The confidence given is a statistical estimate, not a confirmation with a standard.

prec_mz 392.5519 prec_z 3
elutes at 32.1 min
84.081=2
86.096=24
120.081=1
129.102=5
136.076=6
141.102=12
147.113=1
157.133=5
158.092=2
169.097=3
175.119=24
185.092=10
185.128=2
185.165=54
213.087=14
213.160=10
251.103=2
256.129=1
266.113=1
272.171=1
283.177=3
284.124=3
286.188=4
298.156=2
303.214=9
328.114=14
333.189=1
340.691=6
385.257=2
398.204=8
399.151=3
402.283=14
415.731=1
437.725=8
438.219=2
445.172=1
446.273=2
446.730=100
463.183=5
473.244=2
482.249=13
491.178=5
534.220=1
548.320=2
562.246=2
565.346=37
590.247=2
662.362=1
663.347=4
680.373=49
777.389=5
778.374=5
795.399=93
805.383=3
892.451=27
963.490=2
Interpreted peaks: y1+ +R at 175.119; y2+ +K at 303.214; y3+ +V at 402.283; y4+ +Y at 565.346; y4++ at 283.177; y5+ +D at 680.373; y5++ at 340.691; y6+ +D at 795.399; y6++ at 398.204; y7+ +P at 892.451; y7++ at 446.730; y7+++ at 298.156; y8+ +A at 963.490; y8++ at 482.249; b2+ +VI at 213.160; y1-NH3+ at 158.092; y2-NH3+ at 286.188; y3-NH3+ at 385.257; y4-NH3+ at 548.320; y5-H2O+ at 662.362; y5-NH3+ at 663.347; y6-H2O+ at 777.389; y6-NH3+ at 778.374; y7-H2O++ at 437.725; y7-NH3++ at 438.219; y8-H2O++ at 473.244; a2+ at 185.165; internal AP-CO at 141.102; internal IA-CO at 157.133; internal AP at 169.097; internal PD-CO at 185.092; internal IA at 185.128; internal PD at 213.087; internal APD at 284.124; internal PDD at 328.114; internal APDD at 399.151; internal PDDY at 491.178; internal PDDYV at 590.247; imm. K-NH3 at 84.081; imm. L/I at 86.096; imm. Y at 136.076
Candidate: VIAPDDYVKR, confident
PTMs: none; Formula: C53H86N14O16; Precursor mass error: -0.6 ppm; Matched intensity: 95%; Cleavages seen: 8 of 9; Protein's organism: Pisum sativum; Observed mass: 1174.634 Da; Stretches of unproven order: V1-I2

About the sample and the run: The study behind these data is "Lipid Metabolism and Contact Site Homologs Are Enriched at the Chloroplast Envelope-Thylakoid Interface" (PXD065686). The sample originates from Lathyrus oleraceus. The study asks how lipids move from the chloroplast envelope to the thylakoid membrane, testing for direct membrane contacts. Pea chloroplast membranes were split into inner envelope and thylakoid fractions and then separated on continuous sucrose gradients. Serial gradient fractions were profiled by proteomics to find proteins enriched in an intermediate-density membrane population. The peptides come from proteins digested with trypsin. Instrument of acquisition: Orbitrap Eclipse.